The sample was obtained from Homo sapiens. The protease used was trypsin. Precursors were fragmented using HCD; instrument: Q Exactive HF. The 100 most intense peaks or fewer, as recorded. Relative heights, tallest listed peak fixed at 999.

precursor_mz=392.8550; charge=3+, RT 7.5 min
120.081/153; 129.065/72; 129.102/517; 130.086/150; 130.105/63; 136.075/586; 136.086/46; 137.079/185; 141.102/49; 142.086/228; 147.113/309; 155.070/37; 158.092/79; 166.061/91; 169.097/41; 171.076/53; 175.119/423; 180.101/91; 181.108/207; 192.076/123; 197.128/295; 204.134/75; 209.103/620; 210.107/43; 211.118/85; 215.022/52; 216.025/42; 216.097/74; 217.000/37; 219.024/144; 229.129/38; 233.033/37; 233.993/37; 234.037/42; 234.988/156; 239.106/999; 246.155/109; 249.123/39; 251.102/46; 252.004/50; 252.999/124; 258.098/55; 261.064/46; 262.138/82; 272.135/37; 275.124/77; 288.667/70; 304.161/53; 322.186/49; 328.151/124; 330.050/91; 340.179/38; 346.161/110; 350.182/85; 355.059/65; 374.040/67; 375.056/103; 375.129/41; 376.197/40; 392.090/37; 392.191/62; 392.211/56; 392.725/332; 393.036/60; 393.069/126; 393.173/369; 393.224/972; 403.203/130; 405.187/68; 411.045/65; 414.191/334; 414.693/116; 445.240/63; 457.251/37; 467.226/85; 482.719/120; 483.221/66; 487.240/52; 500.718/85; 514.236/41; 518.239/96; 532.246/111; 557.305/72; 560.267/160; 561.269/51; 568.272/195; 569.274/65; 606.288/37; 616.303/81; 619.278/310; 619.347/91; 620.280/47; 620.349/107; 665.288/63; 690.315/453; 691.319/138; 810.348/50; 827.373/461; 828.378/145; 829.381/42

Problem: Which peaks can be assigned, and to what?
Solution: [(175.12, "y1+"), (403.20, "y3+"), (532.25, "y4+"), (619.28, "y5+"), (690.32, "y6+"), (827.37, "y7+"), (414.19, "y7++"), (482.72, "y8++"), (518.24, "y9++"), (142.09, "b1+"), (350.18, "b3+"), (487.24, "b4+"), (158.09, "y1-NH3+"), (272.14, "y2-NH3+"), (514.24, "y4-H2O+"), (810.35, "y7-NH3+"), (405.19, "y7-H2O++"), (322.19, "a3+"), (346.16, "AHH internal"), (414.69, "y7++ M+1"), (483.22, "y8++ M+1"), (620.28, "y5+ M+1"), (691.32, "y6+ M+1"), (828.38, "y7+ M+1"), (829.38, "y7+ M+2")]

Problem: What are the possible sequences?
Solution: (+42.01)-VAHHASENNR
Certainty: fairly high, 85%
Could also be: something else, very low, 15%

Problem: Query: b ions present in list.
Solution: b1, b3 and b4.

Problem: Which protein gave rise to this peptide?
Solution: Adenosine kinase (ADK, P55263), residues 199 to 208.

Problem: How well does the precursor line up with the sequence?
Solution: Compared with the calculated m/z (392.8550), the error amounts to 0.0 ppm.

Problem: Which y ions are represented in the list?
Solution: y1, y3, y4, y5, y6, y7, y8 and y9.